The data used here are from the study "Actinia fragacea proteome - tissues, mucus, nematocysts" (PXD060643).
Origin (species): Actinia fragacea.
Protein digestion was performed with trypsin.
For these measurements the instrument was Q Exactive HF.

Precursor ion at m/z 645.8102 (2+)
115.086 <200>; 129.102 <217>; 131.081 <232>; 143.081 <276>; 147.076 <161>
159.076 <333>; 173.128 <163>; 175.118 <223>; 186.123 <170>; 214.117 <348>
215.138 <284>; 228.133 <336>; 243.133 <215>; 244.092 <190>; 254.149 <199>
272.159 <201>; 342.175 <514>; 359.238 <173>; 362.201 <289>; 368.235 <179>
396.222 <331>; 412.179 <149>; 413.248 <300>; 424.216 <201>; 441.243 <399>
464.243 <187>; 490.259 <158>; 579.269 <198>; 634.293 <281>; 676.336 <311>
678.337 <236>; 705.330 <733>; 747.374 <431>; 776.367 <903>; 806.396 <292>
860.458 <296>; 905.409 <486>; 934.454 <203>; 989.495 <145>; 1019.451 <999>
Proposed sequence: SAINEAAC[+57.0215]DIAR - very high
Modifications: carbamidomethylation on C8
Elemental formula: C51H87N17O20S
Precursor error: +1.9 ppm
Matched intensity: 39%
Bond coverage: 8 of 11
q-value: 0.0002
Source protein: Betaine--homocysteine S-methyltransferase 1-like (LOC116294619, A0A6P8HSE7)
Protein positions: 91-102
Observed mass: 1289.606 Da
Cleavage: one end was not made by the enzyme
Order not shown by the fragments: S1-A2, C8-D9, I10-A11
Labelled peaks:
- y1, 175.118
- y3, 359.238
- y5, 634.293
- y6, 705.330
- y7, 776.367
- y8, 905.409
- y9, 1019.451
- b2, 159.076
- b3, 272.159
- b3-H2O, 254.149
- a2, 131.081